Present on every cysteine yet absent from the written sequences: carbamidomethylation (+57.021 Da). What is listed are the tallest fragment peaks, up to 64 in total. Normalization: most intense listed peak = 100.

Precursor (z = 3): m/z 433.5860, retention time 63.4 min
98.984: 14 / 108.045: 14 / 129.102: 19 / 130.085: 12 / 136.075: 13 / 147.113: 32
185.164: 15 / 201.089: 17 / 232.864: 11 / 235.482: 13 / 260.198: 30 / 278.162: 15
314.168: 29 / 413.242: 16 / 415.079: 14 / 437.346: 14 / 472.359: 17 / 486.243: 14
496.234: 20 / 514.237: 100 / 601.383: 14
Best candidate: ERNNLAELVIK, probability 99%
Elemental formula: C56H99N17O18
Source protein: Trigger factor (tig, Q04M73)
Measured neutral mass: 1297.736 Da
What each peak is: 147.113 y1, 260.198 y2, 601.383 y5, 514.237 b4, 314.168 b5 2+, 129.102 y1-H2O, 130.085 y1-NH3, 496.234 b4-H2O, 486.243 a4, 201.089 int AE, 413.242 int AELV

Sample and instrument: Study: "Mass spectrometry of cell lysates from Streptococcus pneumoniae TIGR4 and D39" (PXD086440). The study covers Streptococcus pneumoniae TIGR4 and Streptococcus pneumoniae D39. Conditions of this sample: strain: TIGR4; genotype: wild type; material: cell lysate; extract: size-exclusion fractions 4-5, >10 kDa, SDS-PAGE band. Protein cleavage by trypsin. Recorded on Q Exactive HF.